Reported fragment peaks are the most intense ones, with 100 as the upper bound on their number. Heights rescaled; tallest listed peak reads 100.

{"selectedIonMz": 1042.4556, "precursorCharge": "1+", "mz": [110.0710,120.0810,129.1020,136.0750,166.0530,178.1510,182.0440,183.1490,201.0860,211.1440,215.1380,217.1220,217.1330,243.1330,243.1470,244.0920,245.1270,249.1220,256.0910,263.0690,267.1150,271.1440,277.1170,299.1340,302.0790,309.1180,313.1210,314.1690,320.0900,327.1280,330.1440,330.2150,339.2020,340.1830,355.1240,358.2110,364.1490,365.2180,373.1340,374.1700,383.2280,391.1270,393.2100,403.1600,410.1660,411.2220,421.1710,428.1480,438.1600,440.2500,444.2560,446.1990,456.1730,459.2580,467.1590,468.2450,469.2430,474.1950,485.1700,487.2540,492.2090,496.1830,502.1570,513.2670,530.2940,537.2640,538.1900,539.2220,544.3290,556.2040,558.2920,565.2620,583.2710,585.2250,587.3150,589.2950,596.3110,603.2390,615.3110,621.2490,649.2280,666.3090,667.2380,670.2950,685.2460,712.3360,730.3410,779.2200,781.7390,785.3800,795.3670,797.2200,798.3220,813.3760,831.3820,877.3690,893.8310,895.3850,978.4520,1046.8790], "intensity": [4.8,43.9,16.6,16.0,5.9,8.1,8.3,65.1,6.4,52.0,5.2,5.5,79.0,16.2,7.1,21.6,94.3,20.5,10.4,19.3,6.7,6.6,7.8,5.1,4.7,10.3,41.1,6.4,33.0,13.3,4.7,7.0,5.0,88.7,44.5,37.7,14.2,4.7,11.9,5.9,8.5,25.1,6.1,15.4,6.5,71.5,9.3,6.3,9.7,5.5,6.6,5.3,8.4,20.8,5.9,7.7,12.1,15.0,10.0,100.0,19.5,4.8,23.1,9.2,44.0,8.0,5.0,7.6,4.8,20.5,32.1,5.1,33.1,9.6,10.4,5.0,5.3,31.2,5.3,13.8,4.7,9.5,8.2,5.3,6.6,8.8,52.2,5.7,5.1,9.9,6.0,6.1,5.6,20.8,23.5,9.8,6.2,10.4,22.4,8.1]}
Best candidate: FPIEAGDM(+15.99)F
Conf.: confident
Monoisotopic mass: 1041.4477 Da; Error: +0.6 ppm; Share of listed intensity explained: 64%; From protein: PDZ and LIM domain protein 5 (PDLIM5, Q96HC4); Position in protein: 543-551; Order not shown by the fragments: none
Fragment annotation:
- Imm-F, 120.0810
- a2+, 217.1330
- internal AGD, 244.0920
- b2+, 245.1270
- y2-CH4SO+, 249.1220
- y2+, 313.1210
- internal IEA, 314.1690
- internal GDM(+15.99), 320.0900
- a3+, 330.2150
- internal PIE, 340.1830
- b3+, 358.2110
- y3-CH4SO+, 364.1490
- internal EAGD, 373.1340
- internal AGDM(+15.99), 391.1270
- internal PIEA, 411.2220
- y4-CH4SO+, 421.1710
- y3+, 428.1480
- a4+, 459.2580
- y4-H2O+, 467.1590
- internal PIEAG, 468.2450
- b4-H2O+, 469.2430
- y4+, 485.1700
- b4+, 487.2540
- y5-CH4SO+, 492.2090
- a5+, 530.2940
- y5-H2O+, 538.1900
- y5+, 556.2040
- b5+, 558.2920
- internal PIEAGD, 583.2710
- a6+, 587.3150
- b6+, 615.3110
- y6-CH4SO+, 621.2490
- y6-H2O+, 667.2380
- y6+, 685.2460
- b7-H2O+, 712.3360
- b7+, 730.3410
- y7+, 798.3220
- b8-CH4SO+, 813.3760
- y8-CH4SO+, 831.3820
- b8+, 877.3690
- y8+, 895.3850
- parent-CH4SO+, 978.4520

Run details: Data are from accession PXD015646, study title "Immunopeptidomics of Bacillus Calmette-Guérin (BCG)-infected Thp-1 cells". The peptides were measured without protease digestion. Measurements were performed with Orbitrap Fusion Lumos as the instrument.